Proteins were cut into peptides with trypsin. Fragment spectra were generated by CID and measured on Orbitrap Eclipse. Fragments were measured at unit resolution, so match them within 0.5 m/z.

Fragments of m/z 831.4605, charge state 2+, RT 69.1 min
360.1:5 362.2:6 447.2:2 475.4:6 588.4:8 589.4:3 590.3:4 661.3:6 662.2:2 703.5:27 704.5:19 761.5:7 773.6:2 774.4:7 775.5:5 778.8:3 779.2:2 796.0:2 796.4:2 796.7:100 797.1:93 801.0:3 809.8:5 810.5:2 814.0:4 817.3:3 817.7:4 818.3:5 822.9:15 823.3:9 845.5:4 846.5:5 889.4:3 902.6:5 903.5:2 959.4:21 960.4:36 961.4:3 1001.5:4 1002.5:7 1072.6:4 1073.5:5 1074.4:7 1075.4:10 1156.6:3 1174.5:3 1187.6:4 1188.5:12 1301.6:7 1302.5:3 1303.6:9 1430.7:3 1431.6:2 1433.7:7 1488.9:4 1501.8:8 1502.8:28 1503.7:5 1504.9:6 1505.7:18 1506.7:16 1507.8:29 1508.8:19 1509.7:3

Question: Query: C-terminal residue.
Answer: Arginine (R).

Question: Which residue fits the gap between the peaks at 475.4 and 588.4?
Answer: Gap: 113.0 | Match: leucine or isoleucine (L/I) | Residue mass: 113.1

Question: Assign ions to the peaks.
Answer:
360.1: y3
590.3: y5
661.3: y6
817.3: y8
959.4: y10
1074.4: y11
1187.6: y12
362.2: b1
475.4: b2
588.4: b3
703.5: b4
774.4: b5
845.5: b6
902.6: b7
1001.5: b8
1072.6: b9
1430.7: b12
447.2: a2
823.3: precursor-NH3²⁺
589.4: b3 iso1
662.2: y6 iso1
775.5: b5 iso1
903.5: b7 iso1
1431.6: b12 iso1

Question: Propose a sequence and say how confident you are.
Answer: (+304.21)-GLLDAAGVATEQGR 0.99